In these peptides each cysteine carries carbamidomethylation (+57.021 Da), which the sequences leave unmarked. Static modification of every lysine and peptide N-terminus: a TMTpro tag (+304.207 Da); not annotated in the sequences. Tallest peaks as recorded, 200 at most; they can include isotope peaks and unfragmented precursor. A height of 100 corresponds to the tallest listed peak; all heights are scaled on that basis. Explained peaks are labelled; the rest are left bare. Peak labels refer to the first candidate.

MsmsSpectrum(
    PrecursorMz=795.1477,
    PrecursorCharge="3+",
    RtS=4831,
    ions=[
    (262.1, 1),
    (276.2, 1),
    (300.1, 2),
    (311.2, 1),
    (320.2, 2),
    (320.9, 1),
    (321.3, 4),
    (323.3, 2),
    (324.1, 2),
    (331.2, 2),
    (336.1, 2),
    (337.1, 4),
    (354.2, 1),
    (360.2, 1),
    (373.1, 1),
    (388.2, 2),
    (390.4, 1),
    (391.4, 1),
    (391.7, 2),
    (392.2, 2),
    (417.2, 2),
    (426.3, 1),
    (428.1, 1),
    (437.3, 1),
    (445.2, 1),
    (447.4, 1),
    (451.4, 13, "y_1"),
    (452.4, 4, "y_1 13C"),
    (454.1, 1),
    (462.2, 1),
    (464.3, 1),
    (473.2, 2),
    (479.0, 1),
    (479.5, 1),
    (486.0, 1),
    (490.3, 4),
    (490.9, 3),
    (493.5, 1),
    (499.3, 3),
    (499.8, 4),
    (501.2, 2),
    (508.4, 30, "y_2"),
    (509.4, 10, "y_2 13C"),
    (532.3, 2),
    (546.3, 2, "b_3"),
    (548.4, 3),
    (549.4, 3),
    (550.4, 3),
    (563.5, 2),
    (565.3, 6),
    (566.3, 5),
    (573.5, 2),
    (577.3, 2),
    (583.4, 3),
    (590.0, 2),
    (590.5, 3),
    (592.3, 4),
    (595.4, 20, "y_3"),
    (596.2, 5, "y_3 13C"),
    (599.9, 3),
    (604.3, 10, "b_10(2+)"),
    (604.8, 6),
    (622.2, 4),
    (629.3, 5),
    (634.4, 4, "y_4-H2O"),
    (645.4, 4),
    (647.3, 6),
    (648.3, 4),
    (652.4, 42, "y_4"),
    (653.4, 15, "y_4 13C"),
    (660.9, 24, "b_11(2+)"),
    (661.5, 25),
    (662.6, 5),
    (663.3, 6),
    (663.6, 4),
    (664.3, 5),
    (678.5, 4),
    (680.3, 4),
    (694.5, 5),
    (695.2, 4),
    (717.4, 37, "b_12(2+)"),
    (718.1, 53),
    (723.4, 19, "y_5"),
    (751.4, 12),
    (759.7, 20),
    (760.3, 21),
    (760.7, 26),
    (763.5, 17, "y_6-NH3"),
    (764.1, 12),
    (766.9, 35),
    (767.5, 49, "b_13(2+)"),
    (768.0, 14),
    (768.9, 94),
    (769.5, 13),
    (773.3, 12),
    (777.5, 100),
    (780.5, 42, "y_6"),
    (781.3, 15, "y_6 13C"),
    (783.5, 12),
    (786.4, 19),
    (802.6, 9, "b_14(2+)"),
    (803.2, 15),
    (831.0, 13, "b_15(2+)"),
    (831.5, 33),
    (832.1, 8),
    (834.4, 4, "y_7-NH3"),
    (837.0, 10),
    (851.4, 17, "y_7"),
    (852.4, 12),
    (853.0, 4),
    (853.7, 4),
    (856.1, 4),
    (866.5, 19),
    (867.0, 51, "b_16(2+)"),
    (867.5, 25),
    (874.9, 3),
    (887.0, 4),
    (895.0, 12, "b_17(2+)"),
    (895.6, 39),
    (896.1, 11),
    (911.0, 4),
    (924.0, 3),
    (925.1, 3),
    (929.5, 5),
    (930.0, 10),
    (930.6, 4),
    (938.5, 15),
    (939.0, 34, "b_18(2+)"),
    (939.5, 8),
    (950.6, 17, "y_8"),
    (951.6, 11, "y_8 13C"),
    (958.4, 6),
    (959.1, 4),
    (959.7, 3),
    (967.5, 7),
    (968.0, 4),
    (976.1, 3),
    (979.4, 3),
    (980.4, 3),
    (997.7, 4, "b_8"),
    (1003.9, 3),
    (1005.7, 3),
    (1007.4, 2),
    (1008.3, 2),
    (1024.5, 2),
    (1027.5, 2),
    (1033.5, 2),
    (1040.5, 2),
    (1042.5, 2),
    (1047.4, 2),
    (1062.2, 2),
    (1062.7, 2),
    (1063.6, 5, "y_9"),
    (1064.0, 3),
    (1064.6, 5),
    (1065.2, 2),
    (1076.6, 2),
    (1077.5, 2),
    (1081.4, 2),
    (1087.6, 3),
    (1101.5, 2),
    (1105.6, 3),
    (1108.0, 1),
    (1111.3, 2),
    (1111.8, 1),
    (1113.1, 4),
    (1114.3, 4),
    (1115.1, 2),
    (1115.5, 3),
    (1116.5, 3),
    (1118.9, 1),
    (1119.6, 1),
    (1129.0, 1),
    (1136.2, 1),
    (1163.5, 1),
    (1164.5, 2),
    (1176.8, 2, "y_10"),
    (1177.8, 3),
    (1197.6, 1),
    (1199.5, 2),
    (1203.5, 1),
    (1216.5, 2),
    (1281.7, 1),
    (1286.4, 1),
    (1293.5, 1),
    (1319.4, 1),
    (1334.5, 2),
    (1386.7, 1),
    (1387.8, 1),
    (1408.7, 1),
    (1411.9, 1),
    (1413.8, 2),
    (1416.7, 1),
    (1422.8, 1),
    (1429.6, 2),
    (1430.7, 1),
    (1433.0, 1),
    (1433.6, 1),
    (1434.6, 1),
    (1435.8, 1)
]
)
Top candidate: AAVVHAGSPLLIVAGAGSGK (0.99)
Modified residues: only the fixed ones; Error: -1.3 ppm; Bond coverage: 12 of 19; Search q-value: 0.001; Protein's organism: Streptomyces formicae; Neutral mass: 2382.421 Da

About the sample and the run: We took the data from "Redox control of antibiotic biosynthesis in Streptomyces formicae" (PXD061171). Sample species: Streptomyces formicae. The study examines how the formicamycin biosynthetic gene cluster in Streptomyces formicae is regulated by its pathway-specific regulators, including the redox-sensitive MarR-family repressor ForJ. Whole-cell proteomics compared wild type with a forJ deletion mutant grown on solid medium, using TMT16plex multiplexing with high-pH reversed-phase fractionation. Digestion of the proteins employed trypsin. MS/MS on Orbitrap Eclipse, fragmentation by CID. The fragment scans are low resolution (about ±0.5 m/z).